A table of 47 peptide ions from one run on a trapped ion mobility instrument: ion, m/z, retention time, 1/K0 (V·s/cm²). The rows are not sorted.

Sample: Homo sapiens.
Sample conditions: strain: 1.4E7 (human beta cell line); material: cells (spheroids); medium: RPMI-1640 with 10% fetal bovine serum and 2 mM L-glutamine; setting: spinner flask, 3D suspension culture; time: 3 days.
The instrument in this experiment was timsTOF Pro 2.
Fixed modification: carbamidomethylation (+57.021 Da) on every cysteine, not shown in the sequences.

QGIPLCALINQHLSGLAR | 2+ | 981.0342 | 37.9 min | 1.219
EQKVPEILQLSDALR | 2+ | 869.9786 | 34.8 min | 1.115
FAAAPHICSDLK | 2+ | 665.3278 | 17.6 min | 0.991
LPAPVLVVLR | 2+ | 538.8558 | 36.8 min | 0.849
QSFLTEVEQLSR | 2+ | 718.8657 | 36.9 min | 0.986
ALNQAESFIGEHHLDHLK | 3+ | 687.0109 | 23.4 min | 0.942
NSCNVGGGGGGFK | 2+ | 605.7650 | 8.0 min | 0.879
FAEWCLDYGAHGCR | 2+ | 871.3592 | 26.2 min | 1.104
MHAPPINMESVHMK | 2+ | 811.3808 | 19.4 min | 1.049
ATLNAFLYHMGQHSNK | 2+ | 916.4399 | 25.4 min | 1.165
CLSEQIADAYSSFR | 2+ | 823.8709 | 33.2 min | 1.046
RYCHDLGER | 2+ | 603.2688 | 5.5 min | 0.892
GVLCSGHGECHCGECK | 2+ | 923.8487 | 5.6 min | 1.107
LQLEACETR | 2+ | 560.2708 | 14.0 min | 0.872
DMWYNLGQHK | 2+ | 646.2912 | 24.7 min | 0.942
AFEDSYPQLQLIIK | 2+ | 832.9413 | 38.1 min | 1.087
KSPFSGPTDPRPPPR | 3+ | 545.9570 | 11.5 min | 0.868
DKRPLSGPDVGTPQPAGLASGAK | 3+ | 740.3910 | 17.0 min | 0.912
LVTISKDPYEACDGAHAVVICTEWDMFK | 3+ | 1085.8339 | 35.2 min | 1.111
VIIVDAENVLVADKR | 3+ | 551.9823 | 30.7 min | 0.854
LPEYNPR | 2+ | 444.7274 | 12.5 min | 0.797
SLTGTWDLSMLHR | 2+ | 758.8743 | 32.9 min | 1.048
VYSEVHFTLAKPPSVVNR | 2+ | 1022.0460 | 25.2 min | 1.213
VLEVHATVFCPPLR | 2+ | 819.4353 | 29.6 min | 1.127
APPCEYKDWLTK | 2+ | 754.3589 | 22.6 min | 1.019
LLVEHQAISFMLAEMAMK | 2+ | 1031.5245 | 41.9 min | 1.238
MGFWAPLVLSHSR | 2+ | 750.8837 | 36.2 min | 1.067
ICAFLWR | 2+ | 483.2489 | 32.6 min | 0.783
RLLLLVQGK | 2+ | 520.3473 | 23.0 min | 0.871
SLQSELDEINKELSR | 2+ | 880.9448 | 35.9 min | 1.112
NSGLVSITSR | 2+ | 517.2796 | 17.0 min | 0.821
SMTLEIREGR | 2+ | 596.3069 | 22.1 min | 0.923
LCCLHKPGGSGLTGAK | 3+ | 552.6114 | 9.2 min | 0.820
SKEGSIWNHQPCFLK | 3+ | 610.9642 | 22.0 min | 0.800
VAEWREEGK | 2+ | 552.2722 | 7.9 min | 0.868
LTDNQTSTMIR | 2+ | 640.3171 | 13.0 min | 0.922
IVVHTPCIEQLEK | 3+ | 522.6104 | 24.3 min | 0.781
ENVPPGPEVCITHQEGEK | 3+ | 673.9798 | 16.5 min | 0.940
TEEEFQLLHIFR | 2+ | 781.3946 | 36.9 min | 1.072
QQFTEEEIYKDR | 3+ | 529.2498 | 16.4 min | 0.797
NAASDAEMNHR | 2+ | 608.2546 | 5.3 min | 0.887
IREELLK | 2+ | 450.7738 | 11.3 min | 0.821
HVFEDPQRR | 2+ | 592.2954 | 6.3 min | 0.876
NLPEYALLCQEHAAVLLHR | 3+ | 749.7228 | 32.5 min | 0.992
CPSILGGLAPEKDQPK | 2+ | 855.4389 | 23.6 min | 1.183
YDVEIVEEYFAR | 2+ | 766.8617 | 38.6 min | 1.013
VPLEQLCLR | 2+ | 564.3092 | 27.2 min | 0.874